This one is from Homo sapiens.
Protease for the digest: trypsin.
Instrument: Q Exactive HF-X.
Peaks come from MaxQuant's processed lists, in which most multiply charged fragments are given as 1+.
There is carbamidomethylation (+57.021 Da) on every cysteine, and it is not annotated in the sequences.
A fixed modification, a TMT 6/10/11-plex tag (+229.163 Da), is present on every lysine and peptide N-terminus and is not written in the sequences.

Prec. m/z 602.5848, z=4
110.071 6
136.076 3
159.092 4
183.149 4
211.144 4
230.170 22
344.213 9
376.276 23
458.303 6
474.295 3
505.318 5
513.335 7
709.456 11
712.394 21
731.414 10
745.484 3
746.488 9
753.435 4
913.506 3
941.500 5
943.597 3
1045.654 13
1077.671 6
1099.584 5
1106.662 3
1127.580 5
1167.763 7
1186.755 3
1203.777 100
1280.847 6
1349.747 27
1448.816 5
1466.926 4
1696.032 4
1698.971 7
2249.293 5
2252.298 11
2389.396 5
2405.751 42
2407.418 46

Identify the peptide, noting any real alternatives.
VKEQYQDVPMPEEK [0.99]

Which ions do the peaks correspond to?
  136.076 immonium Y
  230.170 intact tag
  376.276 y1
  505.318 y2
  731.414 y4
  941.500 y6-H2O
  943.597 b4
  1106.662 b5
  1349.747 b7
  1448.816 b8

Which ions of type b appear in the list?
b4, b5, b7 and b8.

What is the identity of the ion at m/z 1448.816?
The signal at m/z 1448.816 corresponds to b8, namely the first 8 residues (VKEQYQDV), charge 1+.

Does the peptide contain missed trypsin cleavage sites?
Missed after K2; count 1.